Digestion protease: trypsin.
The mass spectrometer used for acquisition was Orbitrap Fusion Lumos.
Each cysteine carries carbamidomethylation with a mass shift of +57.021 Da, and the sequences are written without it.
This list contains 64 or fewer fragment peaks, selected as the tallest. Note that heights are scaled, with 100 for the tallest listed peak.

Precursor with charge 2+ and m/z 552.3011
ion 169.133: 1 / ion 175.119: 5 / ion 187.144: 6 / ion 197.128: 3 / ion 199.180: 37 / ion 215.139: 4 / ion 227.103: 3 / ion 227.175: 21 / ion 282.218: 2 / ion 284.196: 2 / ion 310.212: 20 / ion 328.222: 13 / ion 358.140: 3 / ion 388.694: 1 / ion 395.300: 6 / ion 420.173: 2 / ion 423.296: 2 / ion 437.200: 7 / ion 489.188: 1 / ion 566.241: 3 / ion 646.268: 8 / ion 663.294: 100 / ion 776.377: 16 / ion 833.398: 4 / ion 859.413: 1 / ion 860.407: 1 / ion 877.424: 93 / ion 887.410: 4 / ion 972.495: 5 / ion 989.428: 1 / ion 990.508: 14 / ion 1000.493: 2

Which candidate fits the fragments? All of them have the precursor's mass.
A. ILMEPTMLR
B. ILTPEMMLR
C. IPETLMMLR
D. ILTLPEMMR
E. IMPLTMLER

D
Matched ions (b and y): 4 for A, 7 for B, 2 for C, 10 for D and 2 for E.

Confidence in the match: almost certain, 99%
Assignments: 175.119 -> y1, 187.144 -> internal LT-CO, 197.128 -> internal LT-H2O, 199.180 -> a2, 215.139 -> internal LT, 227.103 -> internal PE, 227.175 -> b2, 310.212 -> b3-H2O, 328.222 -> b3, 358.140 -> internal PEM, 388.694 -> y6 2+, 420.173 -> y3-NH3, 423.296 -> b4-H2O, 437.200 -> y3, 566.241 -> y4, 646.268 -> y5-NH3, 663.294 -> y5, 776.377 -> y6, 859.413 -> y7-H2O, 877.424 -> y7, 972.495 -> y8-H2O, 990.508 -> y8